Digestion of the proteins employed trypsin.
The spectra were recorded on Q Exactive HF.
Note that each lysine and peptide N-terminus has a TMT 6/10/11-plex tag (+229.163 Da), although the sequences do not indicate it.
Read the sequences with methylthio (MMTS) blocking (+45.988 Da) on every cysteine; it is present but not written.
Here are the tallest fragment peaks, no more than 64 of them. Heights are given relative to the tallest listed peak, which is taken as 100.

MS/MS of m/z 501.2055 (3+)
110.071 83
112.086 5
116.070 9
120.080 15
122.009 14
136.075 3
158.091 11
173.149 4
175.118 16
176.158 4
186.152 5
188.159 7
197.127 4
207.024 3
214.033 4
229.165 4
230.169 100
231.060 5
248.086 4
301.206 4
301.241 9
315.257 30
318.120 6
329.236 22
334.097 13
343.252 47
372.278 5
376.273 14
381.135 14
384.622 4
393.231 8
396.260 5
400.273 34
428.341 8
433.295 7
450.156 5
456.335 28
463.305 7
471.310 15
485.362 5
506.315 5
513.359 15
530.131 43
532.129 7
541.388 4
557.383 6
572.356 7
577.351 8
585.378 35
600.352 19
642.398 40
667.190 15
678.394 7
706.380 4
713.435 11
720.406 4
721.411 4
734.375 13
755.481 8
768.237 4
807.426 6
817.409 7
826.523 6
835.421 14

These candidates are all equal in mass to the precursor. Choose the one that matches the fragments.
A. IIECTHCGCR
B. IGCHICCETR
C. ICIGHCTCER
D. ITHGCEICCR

Answer: A, IIECTHCGCR. Matched b and y ions by option: 12 for A, 3 for B, 2 for C and 2 for D.

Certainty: 99%
Annotation:
intact tag: 230.17
imm. H: 110.07
b1: 343.25
y4: 530.13
b3: 585.38
a1: 315.26
b2: 456.34
y1: 175.12
y5: 667.19
b5: 835.42
y3: 381.14
y5^2: 334.10
b4: 734.38
y1-NH3: 158.09
a2: 428.34
b5-H2O: 817.41
a3: 557.38
a5: 807.43
imm. R-NH3: 112.09
y6: 768.24
a4: 706.38
y6^2: 384.62
int. CG: 207.02
Looks chimeric with: LQEILTNSK, 3+, precursor 501.97. Ions: y1 376.27, y2 463.31, b2 471.31, y3 577.35, b3 600.35, y4 678.39, b4 713.44, b5 826.52